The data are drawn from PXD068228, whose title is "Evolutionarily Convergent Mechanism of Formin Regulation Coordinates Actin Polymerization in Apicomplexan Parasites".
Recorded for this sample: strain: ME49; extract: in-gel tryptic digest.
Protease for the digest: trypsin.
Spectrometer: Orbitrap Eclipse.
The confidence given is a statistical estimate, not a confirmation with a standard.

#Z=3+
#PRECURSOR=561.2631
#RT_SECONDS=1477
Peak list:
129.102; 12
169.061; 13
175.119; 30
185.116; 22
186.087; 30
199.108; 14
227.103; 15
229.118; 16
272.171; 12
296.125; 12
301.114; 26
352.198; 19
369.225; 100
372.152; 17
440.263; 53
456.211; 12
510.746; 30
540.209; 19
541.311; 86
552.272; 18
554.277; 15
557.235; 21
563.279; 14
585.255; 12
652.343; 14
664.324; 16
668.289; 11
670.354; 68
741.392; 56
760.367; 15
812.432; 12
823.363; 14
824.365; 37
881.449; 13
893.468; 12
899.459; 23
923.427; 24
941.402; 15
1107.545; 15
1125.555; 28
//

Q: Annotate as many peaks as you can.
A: b2-NH3+ = 169.06, y1+ = 175.12, y3++ = 185.12, b2+ = 186.09, int PE-CO = 199.11, int PE = 227.10, y2+ = 272.17, b3+ = 301.11, y3-NH3+ = 352.20, y3+ = 369.23, b4+ = 372.15, y4+ = 440.26, int PESAA = 456.21, b6-NH3+ = 540.21, y5+ = 541.31, y11-H2O++ = 554.28, b6+ = 557.24, y11++ = 563.28, int PESAAE = 585.26, y6-H2O+ = 652.34, y6+ = 670.35, y7+ = 741.39, y8+ = 812.43, y9-H2O+ = 881.45, y9+ = 899.46, b10+ = 941.40, y11-H2O+ = 1107.55, y11+ = 1125.56

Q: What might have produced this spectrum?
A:
1. GQDANAPESAAETAPPR, 99%

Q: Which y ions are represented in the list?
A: y1, y2, y3, y4, y5, y6, y7, y8, y9 and y11.